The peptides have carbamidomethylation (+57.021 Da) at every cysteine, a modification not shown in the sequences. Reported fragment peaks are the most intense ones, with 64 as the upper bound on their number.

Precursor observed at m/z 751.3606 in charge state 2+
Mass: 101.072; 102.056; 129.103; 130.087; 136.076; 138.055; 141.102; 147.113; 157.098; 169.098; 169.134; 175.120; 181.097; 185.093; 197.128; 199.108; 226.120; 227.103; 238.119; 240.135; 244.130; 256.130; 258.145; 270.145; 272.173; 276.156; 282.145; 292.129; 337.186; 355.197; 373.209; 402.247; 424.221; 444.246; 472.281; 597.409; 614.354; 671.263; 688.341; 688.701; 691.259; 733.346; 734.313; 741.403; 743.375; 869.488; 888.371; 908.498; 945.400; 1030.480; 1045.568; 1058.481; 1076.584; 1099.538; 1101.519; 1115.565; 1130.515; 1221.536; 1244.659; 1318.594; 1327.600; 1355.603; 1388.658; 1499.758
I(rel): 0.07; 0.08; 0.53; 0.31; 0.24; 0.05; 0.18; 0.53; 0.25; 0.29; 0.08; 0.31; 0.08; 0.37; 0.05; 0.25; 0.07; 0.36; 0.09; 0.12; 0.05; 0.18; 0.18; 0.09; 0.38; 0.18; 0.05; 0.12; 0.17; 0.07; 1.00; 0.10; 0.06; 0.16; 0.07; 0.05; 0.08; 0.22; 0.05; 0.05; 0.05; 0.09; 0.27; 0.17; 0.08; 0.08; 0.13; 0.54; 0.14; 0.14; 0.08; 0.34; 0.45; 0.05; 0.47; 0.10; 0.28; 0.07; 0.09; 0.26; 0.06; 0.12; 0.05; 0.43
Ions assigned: 102.056 -> Imm-E, 129.103 -> y1-H2O+, 130.087 -> y1-NH3+, 147.113 -> y1+, 157.098 -> a2+, 185.093 -> b2+, 244.130 -> a3+, 258.145 -> y2-H2O+, 276.156 -> y2+, 355.197 -> y3-H2O+, 373.209 -> y3+, 444.246 -> y4+, 614.354 -> y6+, 888.371 -> b8+, 945.400 -> b9+, 1030.480 -> a10+, 1058.481 -> b10+, 1115.565 -> y10+, 1355.603 -> b13+, 1388.658 -> y13+
Candidate sequences:
* [Acetyl]-AASDTERDGLAPEK - 99%
Explained intensity: 39%
Cleavages seen: 9 of 13
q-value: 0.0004
Protein: Arginine/serine-rich coiled-coil protein 2 (RSRC2, Q7L4I2)
Taxon: Homo sapiens
Order not fixed by the main ion series: S3-D4, T5-D8

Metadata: Taxon: Homo sapiens. For digestion, trypsin was used. Data acquired on Q Exactive. Peaks come from MaxQuant's processed lists, in which most multiply charged fragments are given as 1+.